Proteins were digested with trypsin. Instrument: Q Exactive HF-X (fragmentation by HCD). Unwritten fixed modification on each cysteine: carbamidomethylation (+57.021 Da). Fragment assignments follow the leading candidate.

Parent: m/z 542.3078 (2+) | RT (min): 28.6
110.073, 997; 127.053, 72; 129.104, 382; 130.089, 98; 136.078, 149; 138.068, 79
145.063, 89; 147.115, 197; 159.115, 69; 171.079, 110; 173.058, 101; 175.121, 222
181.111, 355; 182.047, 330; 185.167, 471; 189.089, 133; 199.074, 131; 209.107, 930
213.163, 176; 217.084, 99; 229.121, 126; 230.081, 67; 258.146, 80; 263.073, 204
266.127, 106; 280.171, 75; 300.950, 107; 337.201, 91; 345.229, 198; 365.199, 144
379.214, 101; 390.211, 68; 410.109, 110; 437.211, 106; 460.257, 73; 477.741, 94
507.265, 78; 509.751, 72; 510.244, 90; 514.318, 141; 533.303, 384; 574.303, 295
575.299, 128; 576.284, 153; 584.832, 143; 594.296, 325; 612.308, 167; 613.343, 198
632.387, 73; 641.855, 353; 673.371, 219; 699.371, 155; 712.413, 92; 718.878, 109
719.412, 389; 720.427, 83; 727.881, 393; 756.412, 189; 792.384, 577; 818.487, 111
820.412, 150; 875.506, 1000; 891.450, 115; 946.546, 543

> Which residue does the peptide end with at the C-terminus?
Arginine [R].

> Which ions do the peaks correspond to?
175.121 [y1], 533.303 [y5], 632.387 [y6], 719.412 [y7], 818.487 [y8], 875.506 [y9], 946.546 [y10], 209.107 [b2], 266.127 [b3], 365.199 [b4], 181.111 [a2], 337.201 [a4], 258.146 [SVA internal], 110.073 [imm(H)]

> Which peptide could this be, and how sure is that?
HAGVSVATVSR (99%)
Probable co-eluting peptide: DM[+15.9949]M[+15.9949]VNDGIR, charge 2, m/z 541.74; its peaks: 263.073 [b2], 345.229 [y3], 410.109 [b3], 460.257 [y4], 574.303 [y5], 673.371 [y6], 820.412 [y7]